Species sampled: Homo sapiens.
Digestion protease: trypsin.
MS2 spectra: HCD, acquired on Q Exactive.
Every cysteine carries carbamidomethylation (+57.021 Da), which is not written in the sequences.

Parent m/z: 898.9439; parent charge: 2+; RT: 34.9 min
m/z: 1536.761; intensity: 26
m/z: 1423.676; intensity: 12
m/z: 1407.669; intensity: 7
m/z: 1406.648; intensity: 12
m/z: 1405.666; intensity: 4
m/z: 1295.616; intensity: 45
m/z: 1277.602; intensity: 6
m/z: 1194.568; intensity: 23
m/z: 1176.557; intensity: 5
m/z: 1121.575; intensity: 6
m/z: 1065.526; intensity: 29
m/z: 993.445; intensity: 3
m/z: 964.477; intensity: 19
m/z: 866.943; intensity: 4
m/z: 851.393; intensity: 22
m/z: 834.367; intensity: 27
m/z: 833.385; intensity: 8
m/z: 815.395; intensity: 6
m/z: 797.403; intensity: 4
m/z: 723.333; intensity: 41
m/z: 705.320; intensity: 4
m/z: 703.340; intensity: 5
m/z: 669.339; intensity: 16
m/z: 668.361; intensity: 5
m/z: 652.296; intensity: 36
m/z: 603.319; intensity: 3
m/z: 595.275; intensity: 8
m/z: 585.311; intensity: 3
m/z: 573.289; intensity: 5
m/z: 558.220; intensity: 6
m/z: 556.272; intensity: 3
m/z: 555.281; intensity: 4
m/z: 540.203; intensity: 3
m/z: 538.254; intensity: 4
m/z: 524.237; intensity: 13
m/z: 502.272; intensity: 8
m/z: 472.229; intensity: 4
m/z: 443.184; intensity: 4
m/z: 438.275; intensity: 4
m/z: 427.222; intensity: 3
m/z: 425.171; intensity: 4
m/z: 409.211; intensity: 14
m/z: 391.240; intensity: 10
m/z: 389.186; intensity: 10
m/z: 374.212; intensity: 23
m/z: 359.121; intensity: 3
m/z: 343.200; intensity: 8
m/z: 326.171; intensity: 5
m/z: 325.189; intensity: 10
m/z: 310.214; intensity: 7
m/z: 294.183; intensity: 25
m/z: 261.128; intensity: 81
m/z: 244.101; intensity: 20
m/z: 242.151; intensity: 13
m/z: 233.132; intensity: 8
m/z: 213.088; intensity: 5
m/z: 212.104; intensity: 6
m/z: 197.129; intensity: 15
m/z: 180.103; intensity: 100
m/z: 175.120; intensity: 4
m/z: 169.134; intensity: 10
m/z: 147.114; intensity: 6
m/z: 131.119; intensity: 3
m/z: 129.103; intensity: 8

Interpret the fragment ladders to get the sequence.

Precursor: m/z 898.9439; charge: 2+; neutral mass: 1795.873 Da.

y ions: C-terminus first, starting mass water plus a proton (19.018):
y1 147.114: +128.096 = K
y2 294.183: +147.069 = F
y3 409.211: +115.028 = D
y4 524.237: +115.026 = D
y5 595.275: +71.038 = A
y6 652.296: +57.021 = G
y7 723.333: +71.037 = A
y8 851.393: +128.060 = Q
y9 964.477: +113.084 = L/I
y10 1065.526: +101.049 = T
y11 1194.568: +129.042 = E
y12 1295.616: +101.048 = T
y13 1423.676: +128.060 = Q
y14 1536.761: +113.085 = L/I
End of the y ladder to MH+: 260.12 = a gap that could be L/I + M(+15.99), or P + Y

b series (read from the N-terminus; start 1.007, a proton):
b2 261.128: +260.121 = a gap that could be L/I + M(+15.99), or P + Y
b3 374.212: +113.084 = L/I
b4 502.272: +128.060 = Q
b5 603.319: +101.047 = T

What the steps support is <260.121>LQTETLQAGADDFK; they leave the rest open. L is written for L/I.

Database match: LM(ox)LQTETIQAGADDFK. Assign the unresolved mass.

LM(ox) accounts for the 260.121 gap (calc. 260.119).
The peptide's calculated mass is 1795.866 Da.

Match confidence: 99%
Annotation:
b2 261.128
y12 1295.616
y7 723.333
y6 652.296
y10 1065.526
y8-NH3 834.367
y14 1536.761
y2 294.183
y11 1194.568
b3 374.212
y8 851.393
y9 964.477
b2-CH4SO 197.129
y3 409.211
LQ internal 242.151
y4 524.237
y13-NH3 1406.648
y13 1423.676
LQT-H2O internal 325.189
M(ox)LQ internal 389.186
y8-H2O 833.385
a2 233.132
b4 502.272
y5 595.275
LQT internal 343.200
y1-H2O 129.103
b3-CH4SO 310.214
y12-H2O 1277.602
y1 147.114
b7-H2O 815.395
y11-H2O 1176.557
y13-H2O^2 703.340
b6-CH4SO 668.361
y13-H2O 1405.666
b4-CH4SO 438.275
y7-H2O 705.320
parent-CH4SO^2 866.943
GADD internal 359.121
b5-H2O 585.311
b5 603.319